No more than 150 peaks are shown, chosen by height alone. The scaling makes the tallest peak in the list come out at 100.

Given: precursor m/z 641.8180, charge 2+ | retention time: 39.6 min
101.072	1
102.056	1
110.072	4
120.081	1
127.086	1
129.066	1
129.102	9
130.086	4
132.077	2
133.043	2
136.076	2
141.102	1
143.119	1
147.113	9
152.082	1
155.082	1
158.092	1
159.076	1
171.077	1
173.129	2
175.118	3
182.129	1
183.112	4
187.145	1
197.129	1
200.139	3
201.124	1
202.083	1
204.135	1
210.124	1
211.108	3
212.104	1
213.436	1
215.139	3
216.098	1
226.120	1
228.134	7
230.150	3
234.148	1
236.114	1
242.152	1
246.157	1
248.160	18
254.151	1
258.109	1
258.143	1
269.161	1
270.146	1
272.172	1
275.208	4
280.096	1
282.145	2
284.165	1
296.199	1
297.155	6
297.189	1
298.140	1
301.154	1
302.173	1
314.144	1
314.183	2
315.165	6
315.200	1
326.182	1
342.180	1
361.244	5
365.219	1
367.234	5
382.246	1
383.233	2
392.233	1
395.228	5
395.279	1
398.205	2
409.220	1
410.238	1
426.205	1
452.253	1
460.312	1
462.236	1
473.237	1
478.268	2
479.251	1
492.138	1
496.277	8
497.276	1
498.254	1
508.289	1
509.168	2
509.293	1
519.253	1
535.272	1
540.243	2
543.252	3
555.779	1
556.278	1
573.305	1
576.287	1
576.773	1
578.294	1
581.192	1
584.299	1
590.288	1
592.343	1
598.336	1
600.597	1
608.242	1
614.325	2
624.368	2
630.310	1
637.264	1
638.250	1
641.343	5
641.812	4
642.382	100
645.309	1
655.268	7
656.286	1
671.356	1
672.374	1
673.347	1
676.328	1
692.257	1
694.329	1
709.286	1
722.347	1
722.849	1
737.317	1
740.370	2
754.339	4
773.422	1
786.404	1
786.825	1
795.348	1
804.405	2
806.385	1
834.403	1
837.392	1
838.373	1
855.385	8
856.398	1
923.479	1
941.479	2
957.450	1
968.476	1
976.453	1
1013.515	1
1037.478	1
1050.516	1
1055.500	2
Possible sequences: {"INSITVDNC[Trioxidation]KK": 0.90}
Theoretical neutral mass: 1281.6235 Da | Share of listed intensity explained: 24% | Protein: Adenylyl cyclase-associated protein 1 (Cap1, P40124) | Observed mass: 1281.621 Da
Explained peaks:
129.102 → y1-H2O
130.086 → y1-NH3
147.113 → y1
200.139 → a2
210.124 → b2-H2O
211.108 → b2-NH3
228.134 → b2
275.208 → y2
297.155 → b3-H2O
298.140 → b3-NH3
302.173 → internal SIT
315.165 → b3
410.238 → b4-H2O
426.205 → y3
509.168 → internal DNC[Trioxidation]K
519.253 → y9-H2O++
540.243 → y4
637.264 → y5-H2O
638.250 → y5-NH3
655.268 → y5
737.317 → y6-NH3
754.339 → y6
855.385 → y7
968.476 → y8
1055.500 → y9

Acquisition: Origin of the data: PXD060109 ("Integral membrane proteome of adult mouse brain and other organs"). Sample origin: Mus musculus. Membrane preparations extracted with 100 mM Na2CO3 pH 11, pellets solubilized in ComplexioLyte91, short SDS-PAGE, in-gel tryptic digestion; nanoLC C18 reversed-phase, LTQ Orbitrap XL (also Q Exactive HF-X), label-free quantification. Recorded for this sample: genotype: wild type; material: bladder; extract: integral membrane fraction (carbonate-extracted); time: adult. Digest: trypsin.